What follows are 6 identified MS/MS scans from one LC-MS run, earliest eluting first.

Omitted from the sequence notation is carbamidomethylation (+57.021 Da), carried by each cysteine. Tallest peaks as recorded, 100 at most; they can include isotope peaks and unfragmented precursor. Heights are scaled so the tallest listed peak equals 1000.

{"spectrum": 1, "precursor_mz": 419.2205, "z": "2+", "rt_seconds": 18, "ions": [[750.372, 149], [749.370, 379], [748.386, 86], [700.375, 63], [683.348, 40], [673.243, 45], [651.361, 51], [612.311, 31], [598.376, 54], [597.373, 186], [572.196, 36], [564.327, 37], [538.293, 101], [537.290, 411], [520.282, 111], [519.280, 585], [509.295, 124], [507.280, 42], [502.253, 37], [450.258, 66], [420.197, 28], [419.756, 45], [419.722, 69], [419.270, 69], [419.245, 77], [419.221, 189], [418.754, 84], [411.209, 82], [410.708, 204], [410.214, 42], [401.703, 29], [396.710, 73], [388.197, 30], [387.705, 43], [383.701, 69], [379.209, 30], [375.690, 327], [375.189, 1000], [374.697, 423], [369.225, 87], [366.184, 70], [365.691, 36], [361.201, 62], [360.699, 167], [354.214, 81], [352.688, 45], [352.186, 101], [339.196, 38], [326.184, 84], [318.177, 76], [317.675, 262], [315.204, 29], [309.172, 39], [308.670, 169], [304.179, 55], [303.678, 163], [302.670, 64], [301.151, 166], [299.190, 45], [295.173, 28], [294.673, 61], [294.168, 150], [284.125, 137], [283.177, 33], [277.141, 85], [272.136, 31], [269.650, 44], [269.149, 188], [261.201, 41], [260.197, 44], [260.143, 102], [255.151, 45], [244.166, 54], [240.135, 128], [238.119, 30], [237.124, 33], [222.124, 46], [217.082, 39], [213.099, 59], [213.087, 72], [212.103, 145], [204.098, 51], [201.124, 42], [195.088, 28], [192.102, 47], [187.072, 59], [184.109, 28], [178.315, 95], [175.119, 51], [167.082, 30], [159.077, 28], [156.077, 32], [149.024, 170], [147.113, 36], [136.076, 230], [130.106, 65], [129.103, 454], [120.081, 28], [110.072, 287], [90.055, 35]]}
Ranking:
#1 HRVGSPNA (confidence 0.90)
Mods: none
Share of listed intensity explained: 43%
Peak annotations:
90.055,y1
110.072,Imm-H
187.072,y2-NH3
204.098,y2
260.143,b5-H2O(2+)
269.149,b5(2+)
269.650,b5(2+)+i
277.141,b2-NH3
284.125,y3-NH3
294.168,b2
295.173,b2+i
301.151,y3
308.670,b6-H2O(2+)
309.172,b6-H2O(2+)+i
317.675,b6(2+)
318.177,b6(2+)+i
365.691,b7-H2O(2+)
366.184,b7-NH3(2+)
374.697,b7(2+)
410.214,parent-H2O(2+)
410.708,parent-NH3(2+)
411.209,parent-NH3(2+)+i
419.221,parent(2+)
419.722,parent(2+)+i
450.258,b4
509.295,a5
519.280,b5-H2O
520.282,b5-H2O+i
537.290,b5
538.293,b5+i
683.348,y7-NH3
700.375,y7
748.386,b7

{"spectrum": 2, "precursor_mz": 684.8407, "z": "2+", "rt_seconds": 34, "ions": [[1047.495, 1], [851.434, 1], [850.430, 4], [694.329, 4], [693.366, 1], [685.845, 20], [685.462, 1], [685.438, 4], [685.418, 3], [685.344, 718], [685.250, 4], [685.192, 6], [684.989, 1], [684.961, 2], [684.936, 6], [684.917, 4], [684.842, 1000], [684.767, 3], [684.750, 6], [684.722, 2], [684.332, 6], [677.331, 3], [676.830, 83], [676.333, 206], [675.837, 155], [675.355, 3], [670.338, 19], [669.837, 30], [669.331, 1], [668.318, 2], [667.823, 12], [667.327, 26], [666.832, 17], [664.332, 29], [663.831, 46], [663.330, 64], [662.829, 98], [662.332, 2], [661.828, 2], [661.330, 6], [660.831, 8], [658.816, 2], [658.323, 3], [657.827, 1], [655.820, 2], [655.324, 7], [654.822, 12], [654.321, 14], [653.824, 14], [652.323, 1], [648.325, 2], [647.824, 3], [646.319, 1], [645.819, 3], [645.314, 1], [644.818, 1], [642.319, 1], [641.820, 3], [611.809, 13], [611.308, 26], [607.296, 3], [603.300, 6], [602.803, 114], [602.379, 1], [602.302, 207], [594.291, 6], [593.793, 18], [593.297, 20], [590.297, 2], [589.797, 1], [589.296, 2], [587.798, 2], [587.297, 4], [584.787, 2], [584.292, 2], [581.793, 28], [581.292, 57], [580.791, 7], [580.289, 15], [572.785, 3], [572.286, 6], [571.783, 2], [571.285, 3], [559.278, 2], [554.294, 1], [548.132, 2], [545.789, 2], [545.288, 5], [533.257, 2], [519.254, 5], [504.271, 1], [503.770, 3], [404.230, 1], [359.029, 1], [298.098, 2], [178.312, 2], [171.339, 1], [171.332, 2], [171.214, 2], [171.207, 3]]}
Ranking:
#1 SSSTRRSGGGGGRF (confidence 0.90)
Mods: none
Share of listed intensity explained: 57%
Protein's organism: Homo sapiens
Cleavage: one end was not made by the enzyme
Peak annotations:
503.770,y10(2+)
504.271,y10(2+)+i
519.254,b5
545.288,y11-H2O(2+)
545.789,y11-H2O(2+)+i
554.294,y11(2+)
589.296,y12-NH3(2+)
589.797,y12-NH3(2+)+i
593.297,b13-H2O(2+)
593.793,b13-H2O(2+)+i
594.291,b13-H2O(2+)+2i
602.302,b13(2+)
602.803,b13(2+)+i
603.300,b13(2+)+2i
607.296,y7
658.323,b6-NH3
675.355,b6
675.837,parent-H2O(2+)
676.333,parent-NH3(2+)
676.830,parent-NH3(2+)+i
677.331,parent-NH3(2+)+2i
684.842,parent(2+)
694.329,y8
850.430,y9
851.434,y9+i
1047.495,b12

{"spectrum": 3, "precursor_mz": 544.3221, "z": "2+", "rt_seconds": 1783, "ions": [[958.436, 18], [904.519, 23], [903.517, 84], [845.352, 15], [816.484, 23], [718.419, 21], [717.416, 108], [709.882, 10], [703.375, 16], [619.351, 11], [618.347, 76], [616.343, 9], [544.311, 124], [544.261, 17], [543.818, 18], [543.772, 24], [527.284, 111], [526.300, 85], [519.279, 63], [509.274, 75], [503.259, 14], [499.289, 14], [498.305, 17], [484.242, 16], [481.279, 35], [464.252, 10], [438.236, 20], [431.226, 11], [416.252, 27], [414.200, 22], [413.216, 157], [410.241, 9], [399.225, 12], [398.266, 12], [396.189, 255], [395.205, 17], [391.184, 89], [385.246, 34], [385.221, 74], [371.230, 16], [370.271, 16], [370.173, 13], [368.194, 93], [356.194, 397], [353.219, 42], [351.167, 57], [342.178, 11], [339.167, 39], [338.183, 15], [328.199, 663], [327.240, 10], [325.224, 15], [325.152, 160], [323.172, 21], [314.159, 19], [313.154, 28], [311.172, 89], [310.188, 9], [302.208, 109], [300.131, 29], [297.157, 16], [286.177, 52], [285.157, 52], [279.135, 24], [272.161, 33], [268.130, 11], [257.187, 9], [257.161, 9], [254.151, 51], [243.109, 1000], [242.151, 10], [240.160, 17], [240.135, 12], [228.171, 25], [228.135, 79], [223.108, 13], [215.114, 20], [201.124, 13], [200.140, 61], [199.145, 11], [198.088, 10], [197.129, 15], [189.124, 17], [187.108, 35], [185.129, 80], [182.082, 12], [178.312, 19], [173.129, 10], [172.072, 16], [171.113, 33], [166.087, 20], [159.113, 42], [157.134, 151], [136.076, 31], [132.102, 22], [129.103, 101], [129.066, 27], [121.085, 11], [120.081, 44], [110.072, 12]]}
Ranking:
#1 AISVVVKPSST (confidence 0.90)
Mods: none
Share of listed intensity explained: 15%
Protein's organism: Homo sapiens
Cleavage: one end was not made by the enzyme
Peak annotations:
157.134,a2
185.129,b2
254.151,b3-H2O
272.161,b3
353.219,b4-H2O
371.230,b4
391.184,y4
519.279,y5
618.347,y6
619.351,y6+i
717.416,y7
718.419,y7+i
816.484,y8
903.517,y9
904.519,y9+i

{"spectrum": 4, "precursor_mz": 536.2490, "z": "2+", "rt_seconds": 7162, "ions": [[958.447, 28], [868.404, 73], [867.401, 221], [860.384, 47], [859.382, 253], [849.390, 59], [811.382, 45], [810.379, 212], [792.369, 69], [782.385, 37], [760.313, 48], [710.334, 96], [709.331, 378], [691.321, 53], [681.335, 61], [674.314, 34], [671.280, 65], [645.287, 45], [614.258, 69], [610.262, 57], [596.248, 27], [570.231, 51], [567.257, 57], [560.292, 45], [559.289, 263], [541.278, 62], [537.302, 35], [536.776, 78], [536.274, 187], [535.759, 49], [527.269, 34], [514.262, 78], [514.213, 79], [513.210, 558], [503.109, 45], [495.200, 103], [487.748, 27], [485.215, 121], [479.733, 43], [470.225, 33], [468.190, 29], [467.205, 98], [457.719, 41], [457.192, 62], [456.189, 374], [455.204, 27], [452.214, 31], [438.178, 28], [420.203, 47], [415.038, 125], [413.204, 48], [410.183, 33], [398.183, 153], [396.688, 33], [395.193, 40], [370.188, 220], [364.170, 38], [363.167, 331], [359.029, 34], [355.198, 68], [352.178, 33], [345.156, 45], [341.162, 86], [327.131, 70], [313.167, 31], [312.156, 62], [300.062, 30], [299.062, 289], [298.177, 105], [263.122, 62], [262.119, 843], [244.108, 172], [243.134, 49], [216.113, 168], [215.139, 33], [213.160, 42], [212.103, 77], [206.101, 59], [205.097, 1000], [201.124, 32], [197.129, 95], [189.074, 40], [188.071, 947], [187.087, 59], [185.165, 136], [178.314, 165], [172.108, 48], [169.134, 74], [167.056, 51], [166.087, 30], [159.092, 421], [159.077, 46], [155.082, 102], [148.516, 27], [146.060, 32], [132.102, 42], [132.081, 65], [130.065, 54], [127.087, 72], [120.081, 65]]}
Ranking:
#1 GPGWDPVTGW (confidence 0.99)
Mods: none
Share of listed intensity explained: 63%
Protein's organism: Homo sapiens
Cleavage: one end was not made by the enzyme
Peak annotations:
127.087,a2
155.082,b2
159.077,internal TG
159.092,Imm-W
169.134,internal PV-CO
187.087,y1-H2O
197.129,internal PV
201.124,internal VT
205.097,y1
206.101,y1+i
212.103,b3
244.108,y2-H2O
262.119,y2
263.122,y2+i
298.177,internal PVT
312.156,internal DPV
341.162,internal PGW
345.156,y3-H2O
355.198,internal PVTG
363.167,y3
364.170,y3+i
370.188,a4
398.183,b4
413.204,internal DPVT
456.189,internal PGWD
457.192,internal PGWD+i
485.215,a5
495.200,b5-H2O
513.210,b5
514.213,b5+i
541.278,y5-H2O
559.289,y5
560.292,y5+i
610.262,b6
674.314,y6
681.335,a7
691.321,b7-H2O
709.331,b7
710.334,b7+i
782.385,a8
792.369,b8-H2O
810.379,b8
811.382,b8+i
849.390,b9-H2O
867.401,b9
868.404,b9+i

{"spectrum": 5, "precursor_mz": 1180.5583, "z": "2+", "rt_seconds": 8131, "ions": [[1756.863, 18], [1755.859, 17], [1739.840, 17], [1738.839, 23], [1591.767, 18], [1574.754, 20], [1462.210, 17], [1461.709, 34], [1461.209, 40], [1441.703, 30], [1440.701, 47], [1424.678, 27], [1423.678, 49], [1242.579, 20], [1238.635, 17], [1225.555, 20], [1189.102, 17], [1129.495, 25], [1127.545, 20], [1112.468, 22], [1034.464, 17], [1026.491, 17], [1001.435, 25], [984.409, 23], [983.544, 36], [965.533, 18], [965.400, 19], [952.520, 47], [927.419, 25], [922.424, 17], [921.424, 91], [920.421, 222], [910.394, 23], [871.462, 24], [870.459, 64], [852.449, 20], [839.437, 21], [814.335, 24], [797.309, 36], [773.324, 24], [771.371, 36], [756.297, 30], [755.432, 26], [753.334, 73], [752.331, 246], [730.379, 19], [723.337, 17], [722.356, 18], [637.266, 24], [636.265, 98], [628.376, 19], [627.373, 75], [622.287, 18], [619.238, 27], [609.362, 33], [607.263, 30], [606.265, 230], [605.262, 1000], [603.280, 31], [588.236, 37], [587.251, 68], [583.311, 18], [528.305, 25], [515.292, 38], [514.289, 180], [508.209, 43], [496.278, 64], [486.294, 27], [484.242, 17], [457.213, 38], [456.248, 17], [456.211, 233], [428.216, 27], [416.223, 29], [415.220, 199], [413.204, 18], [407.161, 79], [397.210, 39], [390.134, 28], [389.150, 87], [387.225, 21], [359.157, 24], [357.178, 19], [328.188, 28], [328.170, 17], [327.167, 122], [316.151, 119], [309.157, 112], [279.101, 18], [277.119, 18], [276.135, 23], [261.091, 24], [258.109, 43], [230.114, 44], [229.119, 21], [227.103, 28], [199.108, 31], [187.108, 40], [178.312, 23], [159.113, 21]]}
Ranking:
#1 SVEVVIQDINDNNPAFPTQEM (confidence 0.99)
Mods: none
Share of listed intensity explained: 81%
Protein's organism: Homo sapiens
Cleavage: one end was not made by the enzyme
Peak annotations:
159.113,a2
187.108,b2
199.108,internal PT
229.119,internal VE
230.114,internal TQ
258.109,internal QE
261.091,y2-H2O
279.101,y2
309.157,internal PTQ-H2O
316.151,b3
327.167,internal PTQ
328.170,internal PTQ+i
328.188,internal VEV
357.178,internal IQD
359.157,internal TQE
387.225,a4
389.150,y3-H2O
390.134,y3-NH3
397.210,b4-H2O
407.161,y3
415.220,b4
416.223,b4+i
456.211,internal PTQE
456.248,internal VIQD
457.213,internal PTQE+i
486.294,a5
496.278,b5-H2O
508.209,y4
514.289,b5
515.292,b5+i
587.251,y5-H2O
588.236,y5-NH3
605.262,y5
606.265,y5+i
607.263,y5+2i
609.362,b6-H2O
627.373,b6
628.376,b6+i
752.331,y6
753.334,y6+i
755.432,b7
852.449,b8-H2O
870.459,b8
871.462,b8+i
920.421,y8
921.424,y8+i
922.424,y8+2i
965.533,b9-H2O
983.544,b9
1034.464,y9
1423.678,b13-NH3
1424.678,b13-NH3+i
1440.701,b13
1441.703,b13+i
1591.767,b15-NH3
1738.839,b16-NH3
1739.840,b16-NH3+i
1755.859,b16
1756.863,b16+i

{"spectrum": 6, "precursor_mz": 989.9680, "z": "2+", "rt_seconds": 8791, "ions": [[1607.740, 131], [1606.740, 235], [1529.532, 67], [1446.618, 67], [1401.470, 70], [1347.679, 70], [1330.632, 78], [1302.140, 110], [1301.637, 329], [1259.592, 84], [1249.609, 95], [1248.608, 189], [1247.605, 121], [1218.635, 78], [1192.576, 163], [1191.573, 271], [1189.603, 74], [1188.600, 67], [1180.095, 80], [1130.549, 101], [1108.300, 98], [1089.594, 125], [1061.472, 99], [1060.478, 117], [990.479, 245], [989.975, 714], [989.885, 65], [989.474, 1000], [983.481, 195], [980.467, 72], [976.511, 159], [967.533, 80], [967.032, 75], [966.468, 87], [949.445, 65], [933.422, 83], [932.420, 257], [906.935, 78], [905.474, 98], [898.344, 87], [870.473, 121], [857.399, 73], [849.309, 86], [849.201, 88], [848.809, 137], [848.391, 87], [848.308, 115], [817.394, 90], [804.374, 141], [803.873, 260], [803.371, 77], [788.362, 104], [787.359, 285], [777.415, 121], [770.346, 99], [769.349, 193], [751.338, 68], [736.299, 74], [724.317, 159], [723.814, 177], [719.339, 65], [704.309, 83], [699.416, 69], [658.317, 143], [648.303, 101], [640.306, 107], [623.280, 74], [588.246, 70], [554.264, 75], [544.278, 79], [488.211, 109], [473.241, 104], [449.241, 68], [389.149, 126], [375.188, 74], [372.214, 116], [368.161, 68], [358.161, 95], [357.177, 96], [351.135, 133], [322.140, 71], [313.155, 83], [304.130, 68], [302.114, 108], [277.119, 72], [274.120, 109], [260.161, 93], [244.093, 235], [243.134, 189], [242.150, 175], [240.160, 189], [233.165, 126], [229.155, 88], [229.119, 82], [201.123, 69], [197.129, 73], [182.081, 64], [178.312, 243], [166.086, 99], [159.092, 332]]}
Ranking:
#1 SGSQQGLEPVFEACLDQL with an M+1 precursor (confidence 0.99)
Mods: only the fixed ones
Share of listed intensity explained: 25%
Protein's organism: Homo sapiens
Peak annotations:
242.150,y2-H2O
243.134,y2-NH3
260.161,y2
357.177,y3-H2O
358.161,y3-NH3
375.188,y3
389.149,internal CLD
473.241,internal EPVF
488.211,b5
544.278,internal PVFEA
640.306,b7-H2O
648.303,y5
658.317,b7
704.309,internal PVFEAC
719.339,y6
769.349,b8-H2O
770.346,b8-H2O+i
787.359,b8
788.362,b8+i
848.391,y7
980.467,parent-H2O(2+)
983.481,b10
1130.549,b11
1191.573,y10
1192.576,y10+i
1259.592,b12
1330.632,b13

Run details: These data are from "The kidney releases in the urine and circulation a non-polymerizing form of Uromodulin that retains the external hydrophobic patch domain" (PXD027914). The sample was obtained from Homo sapiens. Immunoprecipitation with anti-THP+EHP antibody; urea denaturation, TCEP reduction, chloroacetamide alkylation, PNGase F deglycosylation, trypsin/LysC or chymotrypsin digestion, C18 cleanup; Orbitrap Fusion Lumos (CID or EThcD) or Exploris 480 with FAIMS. Experimental condition: method: Orbitrap Fusion Lumos, chymotrypsin digest, EThcD. Digestion of the proteins employed chymotrypsin. Frag. method: HCD.